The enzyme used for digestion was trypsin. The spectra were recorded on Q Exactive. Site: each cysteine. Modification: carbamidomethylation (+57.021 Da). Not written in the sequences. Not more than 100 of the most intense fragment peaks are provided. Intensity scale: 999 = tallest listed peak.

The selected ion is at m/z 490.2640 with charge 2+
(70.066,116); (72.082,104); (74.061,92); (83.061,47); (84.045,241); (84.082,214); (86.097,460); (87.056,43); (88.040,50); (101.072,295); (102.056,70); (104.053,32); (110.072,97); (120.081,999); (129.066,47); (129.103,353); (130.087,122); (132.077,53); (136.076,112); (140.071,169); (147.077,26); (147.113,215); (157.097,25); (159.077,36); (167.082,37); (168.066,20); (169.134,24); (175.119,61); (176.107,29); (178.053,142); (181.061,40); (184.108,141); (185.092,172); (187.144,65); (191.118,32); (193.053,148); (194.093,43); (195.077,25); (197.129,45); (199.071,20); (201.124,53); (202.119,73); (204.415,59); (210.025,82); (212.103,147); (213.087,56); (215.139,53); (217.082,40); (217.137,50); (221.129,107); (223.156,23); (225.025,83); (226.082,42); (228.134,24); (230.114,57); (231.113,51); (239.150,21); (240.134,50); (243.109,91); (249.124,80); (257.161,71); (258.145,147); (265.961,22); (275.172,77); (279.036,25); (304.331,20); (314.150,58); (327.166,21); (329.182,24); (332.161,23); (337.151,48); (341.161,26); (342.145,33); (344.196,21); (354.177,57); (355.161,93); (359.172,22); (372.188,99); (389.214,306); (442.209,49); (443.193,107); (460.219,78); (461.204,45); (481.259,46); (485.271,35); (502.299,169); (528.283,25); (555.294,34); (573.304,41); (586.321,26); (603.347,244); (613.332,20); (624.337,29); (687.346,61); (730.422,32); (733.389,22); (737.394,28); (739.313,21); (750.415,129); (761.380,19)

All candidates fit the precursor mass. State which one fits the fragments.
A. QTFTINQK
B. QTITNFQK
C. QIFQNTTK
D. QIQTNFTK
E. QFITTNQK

Option A: QTFTINQK.

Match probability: 0.99
Annotated peaks:
mz,ion
120.081,imm F
86.097,imm L/I
129.103,y1-H2O
389.214,y3
101.072,a1
603.347,y5
84.045,imm Q-NH3
147.113,y1
84.082,imm K-NH3
502.299,y4
258.145,y2-NH3
212.103,b2-H2O
750.415,y6
130.087,y1-NH3
221.129,internal TF-CO
372.188,y3-NH3
74.061,imm T
243.109,internal NQ
249.124,internal TF
460.219,b4-H2O
275.172,y2
202.119,a2
257.161,y2-H2O
187.144,internal TI-CO
687.346,b6-H2O
230.114,b2
213.087,b2-NH3
215.139,internal TI
231.113,internal TF-H2O
481.259,precursor-H2O++
197.129,internal TI-H2O
461.204,b4-NH3
87.056,imm N
573.304,b5-H2O
485.271,y4-NH3
586.321,y5-NH3
329.182,internal TIN
228.134,internal IN
359.172,b3-H2O
733.389,y6-NH3